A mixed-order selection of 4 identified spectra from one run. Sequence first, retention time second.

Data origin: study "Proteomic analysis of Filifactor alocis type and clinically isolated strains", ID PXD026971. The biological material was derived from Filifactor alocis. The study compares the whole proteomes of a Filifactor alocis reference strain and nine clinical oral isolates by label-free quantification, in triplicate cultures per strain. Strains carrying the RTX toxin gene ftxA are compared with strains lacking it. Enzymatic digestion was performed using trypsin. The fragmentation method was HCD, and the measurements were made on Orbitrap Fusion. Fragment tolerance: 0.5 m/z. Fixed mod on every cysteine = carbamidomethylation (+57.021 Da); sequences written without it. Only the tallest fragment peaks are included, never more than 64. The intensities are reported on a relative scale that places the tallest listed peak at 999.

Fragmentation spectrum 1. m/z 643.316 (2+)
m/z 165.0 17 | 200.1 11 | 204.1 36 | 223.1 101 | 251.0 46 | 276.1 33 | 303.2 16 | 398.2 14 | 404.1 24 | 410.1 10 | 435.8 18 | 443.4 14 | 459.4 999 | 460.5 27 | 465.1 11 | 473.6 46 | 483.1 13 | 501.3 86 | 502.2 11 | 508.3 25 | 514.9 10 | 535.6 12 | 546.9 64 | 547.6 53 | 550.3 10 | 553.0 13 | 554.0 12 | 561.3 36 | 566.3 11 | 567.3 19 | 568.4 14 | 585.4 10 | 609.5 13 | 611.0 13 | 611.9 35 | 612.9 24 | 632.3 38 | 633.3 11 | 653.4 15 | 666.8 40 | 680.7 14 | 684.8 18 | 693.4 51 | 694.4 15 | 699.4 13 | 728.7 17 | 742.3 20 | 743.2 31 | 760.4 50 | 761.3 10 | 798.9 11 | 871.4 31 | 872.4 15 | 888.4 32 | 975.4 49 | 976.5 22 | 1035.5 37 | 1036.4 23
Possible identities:
  SYFQQMPTVGK: 99%
Interpreted peaks: 204.1: y2 | 223.1: a2 | 251.0: b2 | 404.1: y4 | 501.3: y5 | 502.2: y5 13C | 508.3: b4-H2O | 632.3: y6 | 633.3: y6 13C | 743.2: y7-NH3 | 760.4: y7 | 761.3: y7 13C | 871.4: y8-NH3 | 872.4: y8-NH3 13C | 888.4: y8 | 1035.5: y9 | 1036.4: y9 13C
RT: 59.3 min

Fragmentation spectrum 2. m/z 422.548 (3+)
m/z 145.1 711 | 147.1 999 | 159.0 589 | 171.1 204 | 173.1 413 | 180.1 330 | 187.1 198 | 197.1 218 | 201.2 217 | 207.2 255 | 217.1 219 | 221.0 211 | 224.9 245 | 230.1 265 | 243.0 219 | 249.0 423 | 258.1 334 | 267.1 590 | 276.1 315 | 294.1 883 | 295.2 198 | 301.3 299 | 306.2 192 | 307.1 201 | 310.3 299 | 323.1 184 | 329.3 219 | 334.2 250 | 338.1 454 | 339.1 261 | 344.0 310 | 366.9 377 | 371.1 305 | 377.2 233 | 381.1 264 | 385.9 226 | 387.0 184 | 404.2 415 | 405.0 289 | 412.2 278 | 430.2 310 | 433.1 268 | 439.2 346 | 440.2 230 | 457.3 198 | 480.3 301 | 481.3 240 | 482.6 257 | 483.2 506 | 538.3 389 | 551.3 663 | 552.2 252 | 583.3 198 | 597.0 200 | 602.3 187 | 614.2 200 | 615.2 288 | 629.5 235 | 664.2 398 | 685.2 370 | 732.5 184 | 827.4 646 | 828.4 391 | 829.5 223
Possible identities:
  TAEHYIAWFK: 99%
Interpreted peaks: 145.1: a2 | 147.1: y1 | 159.0: immonium W | 173.1: b2 | 294.1: y2 | 439.2: b4 | 480.3: y3 | 483.2: y7++ | 551.3: y4 | 552.2: y4 13C | 583.3: y9++ | 602.3: b5 | 827.4: y6 | 828.4: y6 13C
RT: 60.1 min

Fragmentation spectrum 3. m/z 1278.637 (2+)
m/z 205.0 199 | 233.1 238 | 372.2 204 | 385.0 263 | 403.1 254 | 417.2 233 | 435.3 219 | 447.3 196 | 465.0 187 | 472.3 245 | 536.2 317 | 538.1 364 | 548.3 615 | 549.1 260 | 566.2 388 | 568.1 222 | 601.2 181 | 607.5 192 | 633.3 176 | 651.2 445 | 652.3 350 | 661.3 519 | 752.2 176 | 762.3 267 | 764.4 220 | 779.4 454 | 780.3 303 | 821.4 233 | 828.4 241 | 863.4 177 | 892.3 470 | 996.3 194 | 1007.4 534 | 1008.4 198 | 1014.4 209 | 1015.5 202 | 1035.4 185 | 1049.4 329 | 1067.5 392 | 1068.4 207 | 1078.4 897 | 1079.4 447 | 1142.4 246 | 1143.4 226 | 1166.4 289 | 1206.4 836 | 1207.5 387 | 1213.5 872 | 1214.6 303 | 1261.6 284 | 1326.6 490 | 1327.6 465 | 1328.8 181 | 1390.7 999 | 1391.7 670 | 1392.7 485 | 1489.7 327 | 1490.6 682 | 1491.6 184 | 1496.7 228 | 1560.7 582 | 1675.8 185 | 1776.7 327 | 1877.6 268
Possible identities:
  TMLGYLTTDAVIAQADLQDM[Oxidation]LTR: 99%
Interpreted peaks: 205.0: a2 | 233.1: b2 | 372.2: y3-NH3 | 385.0: b4-H2O | 403.1: b4 | 536.2: y4 | 548.3: b5-H2O | 549.1: b5-H2O 13C | 566.2: b5 | 633.3: y5-H2O | 651.2: y5 | 661.3: b6-H2O | 752.2: a7 | 762.3: b7-H2O | 779.4: y6 | 863.4: b8-H2O | 892.3: y7 | 996.3: b9 | 1007.4: y8 | 1008.4: y8 13C | 1049.4: b10-H2O | 1067.5: b10 | 1068.4: b10 13C | 1078.4: y9 | 1079.4: y9 13C | 1166.4: b11 | 1206.4: y10 | 1207.5: y10 13C | 1261.6: b12-H2O | 1390.7: y12 | 1391.7: y12 13C | 1489.7: y13 | 1560.7: y14 | 1675.8: y15 | 1776.7: y16
RT: 105.3 min

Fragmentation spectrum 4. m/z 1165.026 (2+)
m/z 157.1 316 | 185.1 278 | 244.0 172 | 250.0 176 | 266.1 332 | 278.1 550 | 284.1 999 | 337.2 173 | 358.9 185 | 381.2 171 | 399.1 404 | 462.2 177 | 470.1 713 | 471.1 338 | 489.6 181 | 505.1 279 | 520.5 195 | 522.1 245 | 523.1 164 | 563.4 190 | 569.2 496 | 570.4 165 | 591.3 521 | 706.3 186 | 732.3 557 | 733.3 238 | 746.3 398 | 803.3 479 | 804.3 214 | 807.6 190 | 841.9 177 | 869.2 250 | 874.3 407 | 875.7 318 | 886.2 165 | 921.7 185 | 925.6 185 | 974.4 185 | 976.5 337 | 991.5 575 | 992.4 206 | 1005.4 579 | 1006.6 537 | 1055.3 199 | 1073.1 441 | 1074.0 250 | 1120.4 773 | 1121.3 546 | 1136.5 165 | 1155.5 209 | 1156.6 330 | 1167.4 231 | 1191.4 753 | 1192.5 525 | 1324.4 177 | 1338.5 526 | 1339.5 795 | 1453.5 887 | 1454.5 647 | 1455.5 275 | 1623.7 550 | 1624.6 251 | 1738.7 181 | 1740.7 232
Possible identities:
  AIYNEDGLDFADMAAYVADHK: 99%
Interpreted peaks: 157.1: a2 | 185.1: b2 | 266.1: y2-H2O | 284.1: y2 | 399.1: y3 | 462.2: b4 | 470.1: y4 | 569.2: y5 | 570.4: y5 13C | 591.3: b5 | 706.3: b6 | 732.3: y6 | 733.3: y6 13C | 746.3: b7-NH3 | 803.3: y7 | 804.3: y7 13C | 874.3: y8 | 974.4: b9-NH3 | 991.5: y18++ or b9 | 1005.4: y9 | 1073.1: y19++ | 1120.4: y10 | 1121.3: y10 13C | 1191.4: y11 | 1192.5: y11 13C | 1324.4: b12 | 1338.5: y12 | 1453.5: y13 | 1454.5: y13 13C | 1455.5: b13 | 1623.7: y15 | 1624.6: y15 13C | 1738.7: y16
RT: 92.5 min